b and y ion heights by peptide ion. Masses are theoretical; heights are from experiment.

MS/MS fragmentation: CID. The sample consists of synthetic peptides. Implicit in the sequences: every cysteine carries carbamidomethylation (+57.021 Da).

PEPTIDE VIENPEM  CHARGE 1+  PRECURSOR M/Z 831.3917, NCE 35
279.101 2 y2
342.202 3 b3
376.154 100 y3
456.245 50 b4
490.197 38 y4
553.298 9 b5
619.239 21 y5
682.341 47 b6
732.323 2 y6

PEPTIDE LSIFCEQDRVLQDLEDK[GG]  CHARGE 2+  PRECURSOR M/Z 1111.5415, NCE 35
376.183 26 y2
505.225 10 y3
618.309 22 y4
624.806 1 b10^2+
681.348 1 b11^2+
733.336 31 y5
736.871 1 y11^2+
745.377 1 b12^2+
750.349 1 b6
802.891 7 b13^2+
859.433 2 b14^2+
861.395 11 y6
878.408 2 b7
881.407 7 y13^2+
923.954 2 b15^2+
954.941 15 y14^2+
974.479 24 y7
981.467 6 b16^2+
993.435 12 b8
1011.483 10 y15^2+
1055.000 100 y16^2+
1073.547 8 y8
1149.536 14 b9
1229.648 19 y9
1248.604 31 b10
1344.675 10 y10
1361.688 65 b11
1472.734 6 y11
1489.747 54 b12
1601.777 5 y12
1604.774 38 b13
1717.858 36 b14
1761.807 5 y13
1846.900 34 b15
1908.876 1 y14
1961.927 21 b16

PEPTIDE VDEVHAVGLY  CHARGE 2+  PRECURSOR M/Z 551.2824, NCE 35
182.081 43 y1
215.103 8 b2
295.165 7 y2
344.145 6 b3
352.187 15 y3
443.214 6 b4
444.235 3 y8^2+
451.255 6 y4
460.745 19 b9^2+
501.748 2 y9^2+
522.292 5 y5
580.273 4 b5
651.310 5 b6
659.351 10 y6
750.378 52 b7
758.420 8 y7
807.400 11 b8
887.462 20 y8
920.484 100 b9
1002.489 5 y9